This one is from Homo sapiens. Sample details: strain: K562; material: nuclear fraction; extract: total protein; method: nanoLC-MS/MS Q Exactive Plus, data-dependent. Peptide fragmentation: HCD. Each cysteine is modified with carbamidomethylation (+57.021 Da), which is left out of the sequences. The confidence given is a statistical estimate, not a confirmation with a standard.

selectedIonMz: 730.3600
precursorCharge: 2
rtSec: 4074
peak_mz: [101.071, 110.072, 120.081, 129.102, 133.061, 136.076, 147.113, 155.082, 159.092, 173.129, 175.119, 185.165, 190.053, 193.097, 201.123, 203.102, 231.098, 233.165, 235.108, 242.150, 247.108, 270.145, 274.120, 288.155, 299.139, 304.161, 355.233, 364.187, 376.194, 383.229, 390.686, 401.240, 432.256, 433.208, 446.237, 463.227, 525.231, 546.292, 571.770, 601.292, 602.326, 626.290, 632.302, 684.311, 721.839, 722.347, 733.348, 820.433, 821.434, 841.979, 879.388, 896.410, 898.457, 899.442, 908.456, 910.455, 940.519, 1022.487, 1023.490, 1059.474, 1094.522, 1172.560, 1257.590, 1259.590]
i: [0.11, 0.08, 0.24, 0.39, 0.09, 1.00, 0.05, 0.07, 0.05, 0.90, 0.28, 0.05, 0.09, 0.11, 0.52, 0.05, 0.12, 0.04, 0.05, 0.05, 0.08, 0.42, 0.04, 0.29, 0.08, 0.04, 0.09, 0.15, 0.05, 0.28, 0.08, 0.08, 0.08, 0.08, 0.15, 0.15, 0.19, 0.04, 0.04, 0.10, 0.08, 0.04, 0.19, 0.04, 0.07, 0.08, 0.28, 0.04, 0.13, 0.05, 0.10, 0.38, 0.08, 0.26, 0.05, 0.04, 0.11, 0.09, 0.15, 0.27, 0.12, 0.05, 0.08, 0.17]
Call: SISLYYTGEKGQN
Probability: 99%
Modifications: none
Elemental formula: C64H98N16O23
Monoisotopic mass: 1458.6991 Da
Precursor mass error: +4.4 ppm
Organism: Homo sapiens
Precursor neutral mass: 1458.705 Da
Order not fixed by the main ion series: S1-I2, G8-E9, K10-Q12
Fragment ions:
136.08,Imm-Y
173.13,a2
201.12,b2
270.15,b3-H2O
896.41,y8
288.16,b3
383.23,b4-H2O
733.35,y7
1059.47,y9
632.30,y6
1259.59,y11
446.24,y4
364.19,int(SLY)
101.07,Imm-Q
879.39,y8-NH3
133.06,y1
722.35,prec-NH3++ 13C
401.24,b4
721.84,prec-NH3++
1172.56,y10
546.29,b5-H2O